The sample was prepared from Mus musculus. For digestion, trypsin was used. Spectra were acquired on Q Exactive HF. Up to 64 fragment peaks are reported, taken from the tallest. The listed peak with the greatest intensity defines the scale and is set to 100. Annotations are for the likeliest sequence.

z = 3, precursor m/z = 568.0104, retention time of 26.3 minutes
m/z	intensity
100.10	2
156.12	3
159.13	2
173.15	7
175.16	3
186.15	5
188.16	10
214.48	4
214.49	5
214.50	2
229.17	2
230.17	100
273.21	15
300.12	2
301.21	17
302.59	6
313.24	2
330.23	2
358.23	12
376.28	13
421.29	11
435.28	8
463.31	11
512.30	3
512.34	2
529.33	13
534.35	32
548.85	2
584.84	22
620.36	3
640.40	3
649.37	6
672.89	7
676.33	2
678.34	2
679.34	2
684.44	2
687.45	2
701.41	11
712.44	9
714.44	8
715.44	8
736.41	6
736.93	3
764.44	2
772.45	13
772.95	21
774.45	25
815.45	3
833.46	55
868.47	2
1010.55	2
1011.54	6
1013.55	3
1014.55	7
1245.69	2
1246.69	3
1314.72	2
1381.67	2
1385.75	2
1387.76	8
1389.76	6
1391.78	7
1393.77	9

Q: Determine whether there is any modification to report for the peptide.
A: Yes - a TMT 6/10/11-plex tag on the N-terminus, a TMT 6/10/11-plex tag on K5 and a TMT 6/10/11-plex tag on K11.

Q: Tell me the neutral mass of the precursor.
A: With 1.00728 as the proton mass, (m/z − 1.00728) × 3 = 1701.009 Da.

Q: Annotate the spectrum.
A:
- y1+ +K(tmt), 376.28
- y2+ +S, 463.31
- y3+ +A, 534.35
- y4+ +D, 649.37
- y5+ +S, 736.41
- y6+ +P, 833.46
- y10++, 701.41
- b1+ +(tmt)-A, 301.21
- b2+ +G, 358.23
- b4+ +PG, 512.30
- b5++ +K(tmt), 435.28
- b8++ +PSD, 584.84
- b9++ +A, 620.36
- y6-H2O+, 815.45
- a1+, 273.21
- a2+, 330.23
- internal-PSD, 300.12
- internal-PGK(tmt), 512.34
- intact tag, 230.17

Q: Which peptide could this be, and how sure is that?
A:
#1 (tmt)-AGPGK(tmt)PSDASK(tmt) - confident